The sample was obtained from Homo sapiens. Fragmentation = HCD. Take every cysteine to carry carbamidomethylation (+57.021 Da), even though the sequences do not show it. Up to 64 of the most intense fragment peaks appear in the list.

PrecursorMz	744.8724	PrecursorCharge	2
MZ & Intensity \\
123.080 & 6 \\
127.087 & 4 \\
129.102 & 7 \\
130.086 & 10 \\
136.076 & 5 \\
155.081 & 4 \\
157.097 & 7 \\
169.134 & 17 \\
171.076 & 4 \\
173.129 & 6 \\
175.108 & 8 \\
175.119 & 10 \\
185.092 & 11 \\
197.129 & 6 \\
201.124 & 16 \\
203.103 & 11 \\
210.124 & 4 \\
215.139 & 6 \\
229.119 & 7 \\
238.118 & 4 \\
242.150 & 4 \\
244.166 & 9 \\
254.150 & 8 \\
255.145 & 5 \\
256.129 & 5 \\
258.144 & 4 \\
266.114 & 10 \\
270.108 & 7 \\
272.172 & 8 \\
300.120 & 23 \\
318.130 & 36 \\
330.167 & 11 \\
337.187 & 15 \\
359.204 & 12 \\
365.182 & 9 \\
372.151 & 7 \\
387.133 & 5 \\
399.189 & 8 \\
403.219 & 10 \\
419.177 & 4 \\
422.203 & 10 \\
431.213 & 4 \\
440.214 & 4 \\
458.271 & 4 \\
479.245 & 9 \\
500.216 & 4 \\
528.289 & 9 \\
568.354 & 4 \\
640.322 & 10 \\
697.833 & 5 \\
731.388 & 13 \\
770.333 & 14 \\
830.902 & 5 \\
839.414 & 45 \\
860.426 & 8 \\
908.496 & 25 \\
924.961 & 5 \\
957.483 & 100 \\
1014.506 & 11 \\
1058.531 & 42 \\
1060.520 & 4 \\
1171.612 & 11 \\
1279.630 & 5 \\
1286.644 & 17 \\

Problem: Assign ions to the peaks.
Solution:
175.12 → y1 +R
272.17 → y2 +P
359.20 → y3 +S
458.27 → y4 +V
731.39 → y6 +CL
860.43 → y7 +E
957.48 → y8 +P
479.25 → y8^2
1058.53 → y9 +T
1171.61 → y10 +I
1286.64 → y11 +D
203.10 → b2 +TT
318.13 → b3 +D
431.21 → b4 +I
255.15 → y2-NH3
422.20 → y7-NH3^2
185.09 → b2-H2O
300.12 → b3-H2O
175.11 → a2
403.22 → a4
197.13 → IT-H2O internal
201.12 → DI-CO internal
215.14 → IT internal
229.12 → DI internal
330.17 → TDI internal
387.13 → PEC internal
500.22 → PECL internal

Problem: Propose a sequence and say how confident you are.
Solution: {"TTDITPECLVSPR": 0.99}

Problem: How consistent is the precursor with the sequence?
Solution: The calculated m/z equals 744.8718; accordingly, the error equals +0.8 ppm.

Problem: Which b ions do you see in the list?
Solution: b2, b3 and b4.

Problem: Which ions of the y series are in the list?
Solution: y1, y2, y3, y4, y6, y7, y8, y9, y10 and y11.

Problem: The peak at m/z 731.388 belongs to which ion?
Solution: At m/z 731.388: y6, corresponding to the last 6 residues (CLVSPR), charge 1+.